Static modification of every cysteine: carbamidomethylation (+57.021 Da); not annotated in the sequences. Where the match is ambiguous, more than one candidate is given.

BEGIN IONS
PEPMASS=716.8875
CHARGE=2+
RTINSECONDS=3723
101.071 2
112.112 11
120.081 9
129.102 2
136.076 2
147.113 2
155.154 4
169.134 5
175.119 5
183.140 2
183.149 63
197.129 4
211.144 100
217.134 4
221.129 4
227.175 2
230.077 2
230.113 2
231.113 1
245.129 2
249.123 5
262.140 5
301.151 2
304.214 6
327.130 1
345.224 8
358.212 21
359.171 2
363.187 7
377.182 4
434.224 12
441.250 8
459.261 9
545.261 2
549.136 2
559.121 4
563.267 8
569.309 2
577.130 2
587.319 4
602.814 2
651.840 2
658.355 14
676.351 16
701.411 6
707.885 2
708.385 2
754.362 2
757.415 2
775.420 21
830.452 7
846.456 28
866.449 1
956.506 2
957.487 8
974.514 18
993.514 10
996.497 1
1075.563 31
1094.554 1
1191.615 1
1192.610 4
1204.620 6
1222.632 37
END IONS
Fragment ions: 147.113 -> y1 +K; 262.140 -> y2 +D; 363.187 -> y3 +T; 434.224 -> y4 +A; 563.267 -> y5 +E; 676.351 -> y6 +L; 775.420 -> y7 +V; 846.456 -> y8 +A; 974.514 -> y9 +Q; 1075.563 -> y10 +T; 1222.632 -> y11 +F; 211.144 -> b2 +(+26)-LA; 358.212 -> b3 +F; 459.261 -> b4 +T; 587.319 -> b5 +Q; 658.355 -> b6 +A; 129.102 -> y1-H2O; 545.261 -> y5-H2O; 956.506 -> y9-H2O; 957.487 -> y9-NH3; 1204.620 -> y11-H2O; 602.814 -> y11-H2O²⁺; 441.250 -> b4-H2O; 569.309 -> b5-H2O; 112.112 -> a1; 183.149 -> a2; 707.885 -> p-H2O²⁺; 221.129 -> internal FT-CO; 230.113 -> internal TQ; 231.113 -> internal FT-H2O; 249.123 -> internal FT; 301.151 -> internal TQA; 359.171 -> internal FTQ-H2O; 377.182 -> internal FTQ; 101.071 -> imm Q; 120.081 -> imm F; 708.385 -> p-H2O²⁺ iso1
Matches: {"(+26)-LAFTQAVLEATDK": "85%"}
Error: -0.3 ppm; Explained intensity: 83%; Cleavages seen: 11 of 12; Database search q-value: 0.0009; From protein: Sll0529 protein (sll0529, Q55517); Protein's organism: Synechocystis sp.; Observed mass: 1431.760 Da; Residues whose order the peaks leave open: L1-A2

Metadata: The origin of the sample is Synechocystis sp. PCC 6803 substr. GT-I. Recorded for this sample: strain: PCC 6803 substrain GT-I; material: cells; medium: BG-11; setting: turbidostat photobioreactor, artificial day-night light regime, 7% CO2. Peptides were produced with trypsin as the protease. Instrument: Q Exactive HF, HCD.